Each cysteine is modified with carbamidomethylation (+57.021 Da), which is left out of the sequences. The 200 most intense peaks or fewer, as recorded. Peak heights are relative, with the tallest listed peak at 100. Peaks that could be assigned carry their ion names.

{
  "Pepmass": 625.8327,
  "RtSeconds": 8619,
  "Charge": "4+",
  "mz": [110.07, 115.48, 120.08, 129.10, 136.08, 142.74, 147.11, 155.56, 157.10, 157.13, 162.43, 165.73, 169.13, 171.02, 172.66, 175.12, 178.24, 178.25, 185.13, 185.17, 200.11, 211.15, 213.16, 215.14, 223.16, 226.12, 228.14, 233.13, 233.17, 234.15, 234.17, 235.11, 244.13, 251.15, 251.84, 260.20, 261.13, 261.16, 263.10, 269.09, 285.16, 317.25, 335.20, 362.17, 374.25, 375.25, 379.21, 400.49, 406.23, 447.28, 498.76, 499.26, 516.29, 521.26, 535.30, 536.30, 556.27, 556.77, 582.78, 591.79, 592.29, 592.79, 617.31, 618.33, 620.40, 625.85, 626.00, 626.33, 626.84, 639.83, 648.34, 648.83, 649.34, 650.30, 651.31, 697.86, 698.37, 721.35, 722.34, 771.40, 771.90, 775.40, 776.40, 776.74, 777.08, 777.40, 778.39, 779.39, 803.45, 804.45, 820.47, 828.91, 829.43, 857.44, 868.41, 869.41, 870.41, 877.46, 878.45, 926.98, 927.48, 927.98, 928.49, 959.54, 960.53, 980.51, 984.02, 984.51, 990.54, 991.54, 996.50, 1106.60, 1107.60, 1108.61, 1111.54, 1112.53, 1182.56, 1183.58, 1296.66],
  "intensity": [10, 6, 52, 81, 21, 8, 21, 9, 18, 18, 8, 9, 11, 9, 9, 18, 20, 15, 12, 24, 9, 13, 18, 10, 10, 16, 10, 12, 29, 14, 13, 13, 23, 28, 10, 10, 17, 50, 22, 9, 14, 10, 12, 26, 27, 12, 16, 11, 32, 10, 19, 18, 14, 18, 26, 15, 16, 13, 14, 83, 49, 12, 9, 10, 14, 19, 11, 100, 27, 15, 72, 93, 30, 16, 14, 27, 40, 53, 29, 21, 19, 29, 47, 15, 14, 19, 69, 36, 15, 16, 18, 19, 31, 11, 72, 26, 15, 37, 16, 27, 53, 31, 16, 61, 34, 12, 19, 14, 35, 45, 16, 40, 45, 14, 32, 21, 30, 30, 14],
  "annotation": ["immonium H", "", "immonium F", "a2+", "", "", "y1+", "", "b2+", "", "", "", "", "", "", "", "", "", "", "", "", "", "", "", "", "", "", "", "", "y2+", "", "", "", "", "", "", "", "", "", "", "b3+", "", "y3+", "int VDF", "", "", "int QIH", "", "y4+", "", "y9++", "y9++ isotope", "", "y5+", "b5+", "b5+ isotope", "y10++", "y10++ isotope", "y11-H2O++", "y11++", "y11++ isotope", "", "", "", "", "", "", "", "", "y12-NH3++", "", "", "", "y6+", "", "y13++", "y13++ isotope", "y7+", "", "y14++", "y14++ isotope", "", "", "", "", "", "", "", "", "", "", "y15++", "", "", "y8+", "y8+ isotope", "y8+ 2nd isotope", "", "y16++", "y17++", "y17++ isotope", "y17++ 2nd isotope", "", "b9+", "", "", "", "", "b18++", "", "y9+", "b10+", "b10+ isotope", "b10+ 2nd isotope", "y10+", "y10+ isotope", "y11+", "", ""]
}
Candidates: {"GVQIHLPVDFVIADKFAEDATSK": 0.99}
Calculated mass: 2499.3009 Da
Bonds covered: 19 of 22
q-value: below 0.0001
Source protein: Probable phosphoglycerate kinase (pgk-1, P91427)
Protein's organism: Caenorhabditis elegans

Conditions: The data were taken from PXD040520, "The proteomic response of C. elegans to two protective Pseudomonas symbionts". The origin of the sample is Caenorhabditis elegans. The sample: material: whole body; genotype: wild type; treatment: Pseudomonas lurida MYb11; time: 12 h post L4 (young adult); medium: peptone-free medium plates. The protease used was trypsin. Fragment spectra were generated by HCD and measured on Orbitrap Fusion Lumos.